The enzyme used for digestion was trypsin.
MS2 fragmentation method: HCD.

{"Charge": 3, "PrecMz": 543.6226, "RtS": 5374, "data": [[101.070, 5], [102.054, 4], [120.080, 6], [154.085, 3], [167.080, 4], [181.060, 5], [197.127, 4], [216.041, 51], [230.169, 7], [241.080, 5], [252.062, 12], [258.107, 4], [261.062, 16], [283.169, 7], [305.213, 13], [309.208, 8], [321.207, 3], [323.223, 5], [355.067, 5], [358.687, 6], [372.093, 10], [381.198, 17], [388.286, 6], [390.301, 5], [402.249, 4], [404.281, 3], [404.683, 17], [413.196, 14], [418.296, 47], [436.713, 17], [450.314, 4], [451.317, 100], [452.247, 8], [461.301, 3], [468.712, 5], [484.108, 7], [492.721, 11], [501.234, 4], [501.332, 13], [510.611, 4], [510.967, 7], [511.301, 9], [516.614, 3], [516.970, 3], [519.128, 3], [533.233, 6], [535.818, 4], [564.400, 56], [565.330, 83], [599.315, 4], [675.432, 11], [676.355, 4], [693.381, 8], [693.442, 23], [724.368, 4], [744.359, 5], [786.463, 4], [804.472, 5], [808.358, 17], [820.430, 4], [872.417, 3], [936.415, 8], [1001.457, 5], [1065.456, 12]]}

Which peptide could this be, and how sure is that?
(+304.21)-LM(+15.99)Y(+79.97)QELK(+304.21), very high, 99%

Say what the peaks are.
101.07  immonium Q
102.05  immonium E
216.04  immonium Y(ph)
258.11  QE internal
305.21  cleaved tag
372.09  Y(+79.97)Q internal
390.30  a1
402.25  y4-18^2
418.30  b1
451.32  y1
501.33  b2-64
510.97  p-98^3
511.30  p-98^3 M+1
519.13  M(+15.99)Y(+79.97)Q internal
564.40  y2
565.33  b2
675.43  y3-18
693.44  y3
744.36  b3-64
804.47  y4-17
808.36  b3
872.42  b4-64
936.42  b4
1001.46  b5-64
1065.46  b5

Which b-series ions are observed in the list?
b1, b2, b3, b4 and b5.

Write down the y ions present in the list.
y1, y2 and y3.

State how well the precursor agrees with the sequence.
m/z calculated: 543.6253. Resulting error: -5.0 ppm.

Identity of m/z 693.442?
That peak, m/z 693.442, is y3: the last 3 residues (ELK), charge 1+.